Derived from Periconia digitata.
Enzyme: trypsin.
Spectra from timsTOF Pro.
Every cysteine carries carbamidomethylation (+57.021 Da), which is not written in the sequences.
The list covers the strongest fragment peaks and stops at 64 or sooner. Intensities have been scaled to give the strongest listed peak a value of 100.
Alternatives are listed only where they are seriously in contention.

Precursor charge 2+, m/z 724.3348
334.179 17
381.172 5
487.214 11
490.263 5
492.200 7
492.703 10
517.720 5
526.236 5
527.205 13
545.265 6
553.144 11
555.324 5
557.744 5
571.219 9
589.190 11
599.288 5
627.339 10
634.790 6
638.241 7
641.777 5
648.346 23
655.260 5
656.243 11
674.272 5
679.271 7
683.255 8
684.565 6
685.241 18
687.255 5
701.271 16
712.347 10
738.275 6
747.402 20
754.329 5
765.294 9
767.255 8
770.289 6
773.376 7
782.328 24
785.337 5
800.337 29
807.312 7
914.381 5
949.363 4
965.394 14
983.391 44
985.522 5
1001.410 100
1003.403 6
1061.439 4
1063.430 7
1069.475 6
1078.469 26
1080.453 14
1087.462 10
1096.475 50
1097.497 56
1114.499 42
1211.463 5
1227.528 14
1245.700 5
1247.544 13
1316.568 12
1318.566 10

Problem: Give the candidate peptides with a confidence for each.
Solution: ENDNDIVNSIMAL, confident, 99%

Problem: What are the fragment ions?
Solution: 334.18 [y3], 648.35 [y6], 683.26 [b6-H2O], 701.27 [b6], 747.40 [y7], 782.33 [b7-H2O], 800.34 [b7], 914.38 [b8], 983.39 [b9-H2O], 1001.41 [b9], 1096.48 [b10-H2O], 1114.50 [b10], 1227.53 [b11-H2O], 1316.57 [b12]

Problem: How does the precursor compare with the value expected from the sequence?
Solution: Referenced to the computed m/z of 724.3403, the error is -7.6 ppm.

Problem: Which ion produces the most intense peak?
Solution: Ion b9 is the peak at m/z 1001.410: the first 9 residues (ENDNDIVNS), charge 1+.

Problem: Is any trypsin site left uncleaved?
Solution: There are none.